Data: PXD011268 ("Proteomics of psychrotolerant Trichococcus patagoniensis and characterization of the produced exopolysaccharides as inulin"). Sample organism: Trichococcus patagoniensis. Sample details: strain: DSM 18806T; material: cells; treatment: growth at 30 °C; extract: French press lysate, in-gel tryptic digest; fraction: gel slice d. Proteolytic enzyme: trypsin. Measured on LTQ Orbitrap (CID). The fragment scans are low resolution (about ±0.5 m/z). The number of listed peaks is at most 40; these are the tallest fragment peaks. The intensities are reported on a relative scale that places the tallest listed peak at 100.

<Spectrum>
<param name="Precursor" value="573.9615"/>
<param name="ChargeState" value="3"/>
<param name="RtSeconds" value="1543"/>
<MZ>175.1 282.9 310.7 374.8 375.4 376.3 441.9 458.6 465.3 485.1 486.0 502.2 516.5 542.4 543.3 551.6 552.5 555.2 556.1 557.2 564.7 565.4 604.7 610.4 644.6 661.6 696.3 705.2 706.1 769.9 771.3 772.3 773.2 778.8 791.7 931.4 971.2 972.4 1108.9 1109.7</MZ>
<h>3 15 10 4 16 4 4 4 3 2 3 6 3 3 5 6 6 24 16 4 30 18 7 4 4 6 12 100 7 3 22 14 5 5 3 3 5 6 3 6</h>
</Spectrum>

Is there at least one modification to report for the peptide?
No reportable modification.

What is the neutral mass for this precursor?
1718.863 Da; that is (m/z − 1.00728) times 3.

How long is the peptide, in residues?
Its length is 15 residues.

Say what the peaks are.
610.4 y5, 1109.7 y10, 555.2 y10 2+, 604.7 y11 2+, 705.2 y13 2+, 696.3 y13-H2O 2+, 282.9 a2

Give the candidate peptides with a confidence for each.
YFSNVPETTAHVNLK (near certain, 99%)

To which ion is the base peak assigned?
m/z 705.2, ion y13 2+, the last 13 residues (SNVPETTAHVNLK), charge 2+.

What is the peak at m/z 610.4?
The ion y5 accounts for m/z 610.4: the last 5 residues (HVNLK), charge 1+.

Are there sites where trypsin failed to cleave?
The peptide contains none.

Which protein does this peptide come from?
Ribosome hibernation promoting factor (hpf, A0A2T5IMJ6), residues 31 to 45.